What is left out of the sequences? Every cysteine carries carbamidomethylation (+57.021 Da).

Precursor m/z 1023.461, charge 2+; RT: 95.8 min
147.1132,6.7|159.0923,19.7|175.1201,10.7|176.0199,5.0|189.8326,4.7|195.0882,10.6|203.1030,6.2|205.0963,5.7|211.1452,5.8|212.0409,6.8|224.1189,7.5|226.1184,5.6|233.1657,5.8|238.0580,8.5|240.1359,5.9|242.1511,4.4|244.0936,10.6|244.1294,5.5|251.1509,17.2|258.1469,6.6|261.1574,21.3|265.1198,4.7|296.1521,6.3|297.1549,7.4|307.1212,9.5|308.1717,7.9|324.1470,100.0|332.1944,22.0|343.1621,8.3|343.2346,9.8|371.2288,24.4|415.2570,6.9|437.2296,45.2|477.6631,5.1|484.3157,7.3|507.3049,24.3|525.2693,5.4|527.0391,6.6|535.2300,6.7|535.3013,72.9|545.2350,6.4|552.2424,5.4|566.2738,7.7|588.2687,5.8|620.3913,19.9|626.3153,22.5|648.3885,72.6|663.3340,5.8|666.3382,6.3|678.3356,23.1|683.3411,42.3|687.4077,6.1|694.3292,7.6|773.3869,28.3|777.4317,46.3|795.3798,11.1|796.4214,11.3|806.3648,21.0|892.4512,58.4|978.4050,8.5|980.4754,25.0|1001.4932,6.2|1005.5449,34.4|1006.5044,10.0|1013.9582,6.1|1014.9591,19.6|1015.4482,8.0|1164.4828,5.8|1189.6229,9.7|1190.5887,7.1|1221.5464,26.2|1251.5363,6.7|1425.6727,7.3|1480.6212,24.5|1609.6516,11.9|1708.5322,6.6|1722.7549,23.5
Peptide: WHLEGATSWGDGCAWANK [99%]
Modifications: only the fixed ones | Elemental formula: C91H124N26O27S | Calculated mass: 2044.8850 Da | Matched intensity: 30% | Backbone bonds with an ion: 11 of 17 | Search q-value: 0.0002 | Protein's organism: Nematostella vectensis | Neutral mass: 2044.907 Da | Order not shown by the fragments: W1-H2, G5-A6, G10-D11, G12-W15
Peak identities:
147.1132: y1
261.1574: y2
332.1944: y3
806.3648: y7
978.4050: y9
1164.4828: y10
1251.5363: y11
1480.6212: y14
1609.6516: y15
1722.7549: y16
324.1470: b2
437.2296: b3
566.2738: b4
694.3292: b6
795.3798: b7
244.1294: y2-NH3
296.1521: a2
666.3382: a6
159.0923: immonium W

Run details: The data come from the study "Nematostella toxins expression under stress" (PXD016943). Sample species: Nematostella vectensis. The study asks how abiotic stress affects venom (toxin) production in the sea anemone Nematostella vectensis from populations along a latitudinal cline. For proteomics, female polyps from a Massachusetts and a North Carolina population were exposed to a combined stress (heat, salinity, UV) or kept at control conditions, and their proteomes were compared by label-free quantification, with control and stress samples run in pairs and technical triplicates. Three female polyps per tube frozen in liquid nitrogen, lysed in 8 M urea/400 mM ammonium bicarbonate, centrifuged, BCA assay; 10 µg protein analysed by LC-MS/MS on Q Exactive Plus, label-free quantification, technical triplicates. The sample: material: whole polyps (3 females pooled); strain: North Carolina population; treatment: control (20 °C, normal conditions). Digestion enzyme: trypsin. The peptide ions were fragmented by HCD.